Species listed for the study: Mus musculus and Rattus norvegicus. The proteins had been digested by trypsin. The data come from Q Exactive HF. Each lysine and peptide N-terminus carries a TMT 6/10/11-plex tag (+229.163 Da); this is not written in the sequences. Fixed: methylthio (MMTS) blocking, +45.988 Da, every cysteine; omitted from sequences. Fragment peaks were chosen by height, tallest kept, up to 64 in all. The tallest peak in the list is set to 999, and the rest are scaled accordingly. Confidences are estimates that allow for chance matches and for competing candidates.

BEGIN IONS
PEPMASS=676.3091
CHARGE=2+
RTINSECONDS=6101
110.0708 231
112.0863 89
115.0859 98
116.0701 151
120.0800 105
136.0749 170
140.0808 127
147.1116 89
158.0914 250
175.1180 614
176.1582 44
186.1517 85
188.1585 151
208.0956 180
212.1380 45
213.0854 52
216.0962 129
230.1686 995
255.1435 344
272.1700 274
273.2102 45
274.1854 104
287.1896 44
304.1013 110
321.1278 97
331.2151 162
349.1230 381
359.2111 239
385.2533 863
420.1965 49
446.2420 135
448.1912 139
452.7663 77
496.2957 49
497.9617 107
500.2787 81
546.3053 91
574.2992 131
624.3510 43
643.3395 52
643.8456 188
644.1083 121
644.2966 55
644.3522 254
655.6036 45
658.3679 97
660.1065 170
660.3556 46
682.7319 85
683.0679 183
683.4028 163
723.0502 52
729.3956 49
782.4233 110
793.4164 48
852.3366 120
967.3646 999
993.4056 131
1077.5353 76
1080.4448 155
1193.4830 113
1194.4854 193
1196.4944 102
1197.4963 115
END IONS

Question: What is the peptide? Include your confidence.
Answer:
- ESQCEDIPR 0.99

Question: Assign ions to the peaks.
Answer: 112.0863 (imm. R-NH3), 158.0914 (y1-NH3), 175.1180 (y1), 216.0962 (SQ internal), 230.1686 (cleaved tag), 255.1435 (y2-NH3), 272.1700 (y2), 331.2151 (a1), 359.2111 (b1), 385.2533 (y3), 446.2420 (b2), 500.2787 (y4), 546.3053 (a3), 574.2992 (b3), 852.3366 (b5), 967.3646 (b6), 993.4056 (y8), 1080.4448 (b7)

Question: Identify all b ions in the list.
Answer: b1, b2, b3, b5, b6 and b7.

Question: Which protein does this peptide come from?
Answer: Serum response factor-binding protein 1 (Srfbp1, Q66H19, Rattus norvegicus), residues 152 to 160.

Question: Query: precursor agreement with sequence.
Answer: With a calculated m/z of 676.3128, the error comes to -5.5 ppm.

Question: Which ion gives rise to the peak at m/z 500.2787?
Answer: m/z 500.2787 is due to y4, that is, the last 4 residues (DIPR), charge 1+.